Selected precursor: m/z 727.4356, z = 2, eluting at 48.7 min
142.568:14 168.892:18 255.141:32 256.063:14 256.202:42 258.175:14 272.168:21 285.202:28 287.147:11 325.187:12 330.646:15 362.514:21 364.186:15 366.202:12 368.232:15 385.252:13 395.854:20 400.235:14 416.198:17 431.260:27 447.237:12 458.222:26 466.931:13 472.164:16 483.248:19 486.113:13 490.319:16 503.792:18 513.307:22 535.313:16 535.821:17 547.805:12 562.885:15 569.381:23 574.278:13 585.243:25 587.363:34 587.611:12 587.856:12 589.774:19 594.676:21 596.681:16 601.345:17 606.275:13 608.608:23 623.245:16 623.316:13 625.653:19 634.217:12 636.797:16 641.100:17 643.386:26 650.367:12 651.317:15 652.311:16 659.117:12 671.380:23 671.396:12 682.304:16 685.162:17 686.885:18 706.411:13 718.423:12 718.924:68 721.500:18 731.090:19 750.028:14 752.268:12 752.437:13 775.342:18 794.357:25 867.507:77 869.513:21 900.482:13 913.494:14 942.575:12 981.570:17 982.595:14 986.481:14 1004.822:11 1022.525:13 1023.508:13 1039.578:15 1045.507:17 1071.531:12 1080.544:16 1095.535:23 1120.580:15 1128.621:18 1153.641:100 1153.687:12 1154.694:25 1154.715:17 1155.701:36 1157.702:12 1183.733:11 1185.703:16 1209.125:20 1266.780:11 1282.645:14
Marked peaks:
- 272.168: y2
- 385.252: y3
- 513.307: y4
- 671.380: y6
- 867.507: y8
- 431.260: b3
- 587.363: b4
- 535.313: b9++
- 255.141: y2-NH3
- 368.232: y3-NH3
- 752.437: y7-H2O
- 503.792: y9-NH3++
- 1153.641: y10-NH3
- 256.202: a2
- 718.423: parent-H2O++
- 718.924: parent-NH3++
Hits: {"(cam)-ILFRPVASQLPR": "weak"}
Measured neutral mass: 1452.857 Da

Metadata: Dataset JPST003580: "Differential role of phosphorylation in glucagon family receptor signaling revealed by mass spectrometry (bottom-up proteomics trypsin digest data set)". organism=Homo sapiens. Sample details: strain: FreeStyle 293-F; material: cells; treatment: biotinylated GCGR agonist; dose: 1 µM; time: 10 min. Peptides were produced with trypsin as the protease.